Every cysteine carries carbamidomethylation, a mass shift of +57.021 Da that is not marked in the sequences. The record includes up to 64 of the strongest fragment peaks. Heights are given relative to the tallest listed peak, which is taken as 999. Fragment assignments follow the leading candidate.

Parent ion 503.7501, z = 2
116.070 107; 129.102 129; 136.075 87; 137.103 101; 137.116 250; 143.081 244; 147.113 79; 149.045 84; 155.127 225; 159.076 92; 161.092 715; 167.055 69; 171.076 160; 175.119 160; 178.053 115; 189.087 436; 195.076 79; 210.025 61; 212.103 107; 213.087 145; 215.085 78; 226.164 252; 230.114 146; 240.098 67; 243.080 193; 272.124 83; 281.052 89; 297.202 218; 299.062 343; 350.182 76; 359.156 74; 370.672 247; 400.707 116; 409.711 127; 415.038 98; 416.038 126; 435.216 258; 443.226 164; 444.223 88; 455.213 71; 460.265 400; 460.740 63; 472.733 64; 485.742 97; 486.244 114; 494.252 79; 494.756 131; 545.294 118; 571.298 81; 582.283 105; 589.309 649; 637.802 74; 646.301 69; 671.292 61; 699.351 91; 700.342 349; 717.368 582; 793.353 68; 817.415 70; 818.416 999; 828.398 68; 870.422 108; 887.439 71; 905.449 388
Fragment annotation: [(155.127, "y1"), (226.164, "y2"), (297.202, "y3"), (460.265, "y4"), (589.309, "y5"), (717.368, "y6"), (818.416, "y7"), (409.711, "y7++"), (905.449, "y8"), (189.087, "b2"), (137.116, "y1-H2O"), (571.298, "y5-H2O"), (699.351, "y6-H2O"), (700.342, "y6-NH3"), (350.182, "y6-H2O++"), (400.707, "y7-H2O++"), (887.439, "y8-H2O"), (444.223, "y8-H2O++"), (171.076, "b2-H2O"), (272.124, "b3-H2O"), (161.092, "a2"), (143.081, "int. AA"), (212.103, "int. TQ-H2O"), (230.114, "int. TQ"), (359.156, "int. TQE"), (136.075, "imm. Y")]
Candidate: TSTQEYAAK(+8)
Reliability: confident, 99%
Modifications: a heavy SILAC label on K9; Cleavages seen: 8 of 8; Protein match: Calcium/calmodulin-dependent protein kinase type II subunit gamma (CAMK2G, Q13555); Protein's organism: Homo sapiens

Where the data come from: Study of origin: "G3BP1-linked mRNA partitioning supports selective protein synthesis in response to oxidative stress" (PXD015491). In terms of species, the sample is from Homo sapiens. Sample details: strain: PC-3; material: cells; extract: streptavidin pull-down of APEX-biotinylated proteins; silac mix: light empty-vector APEX control and heavy APEX-G3BP1. The proteins were cleaved with trypsin. Mass spectrometer: Orbitrap Fusion Lumos. Fragmentation method: HCD.